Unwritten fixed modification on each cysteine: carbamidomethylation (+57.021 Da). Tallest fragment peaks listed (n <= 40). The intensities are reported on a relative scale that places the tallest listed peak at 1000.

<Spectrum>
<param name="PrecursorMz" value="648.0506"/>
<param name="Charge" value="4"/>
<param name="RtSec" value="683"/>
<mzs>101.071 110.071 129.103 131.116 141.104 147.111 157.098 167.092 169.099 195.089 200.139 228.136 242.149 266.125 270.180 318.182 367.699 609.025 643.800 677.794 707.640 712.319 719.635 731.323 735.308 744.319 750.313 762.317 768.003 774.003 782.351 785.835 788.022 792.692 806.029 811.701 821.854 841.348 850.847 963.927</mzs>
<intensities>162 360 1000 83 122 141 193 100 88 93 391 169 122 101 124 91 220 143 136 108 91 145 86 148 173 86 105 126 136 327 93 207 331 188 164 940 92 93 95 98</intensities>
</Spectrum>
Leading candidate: AGVLQGHAVQETDDTSHQEAACHK, 0.75
Neutral mass: 2588.173 Da
Fragment matches:
101.07 → a2
110.07 → H immonium
129.10 → y1-H2O
147.11 → y1
200.14 → a3
228.14 → b3
266.13 → GHA internal
270.18 → GVL internal
367.70 → b8 2+
643.80 → precursor-NH3 4+
707.64 → y19 3+
750.31 → y13 2+
788.02 → y21 3+
963.93 → y17 2+

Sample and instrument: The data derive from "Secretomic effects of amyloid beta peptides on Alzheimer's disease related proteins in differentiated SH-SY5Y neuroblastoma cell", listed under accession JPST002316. The analysed material came from Homo sapiens. The sample: strain: SH-SY5Y; material: culture medium (secretome); differentiation: retinoic acid and BDNF; dose: 100 µg/mL; medium: DMEM with 10% FBS; method: nanoLC ZenoTOF 7600 DDA. The digesting enzyme was trypsin. Fragmentation technique: HCD.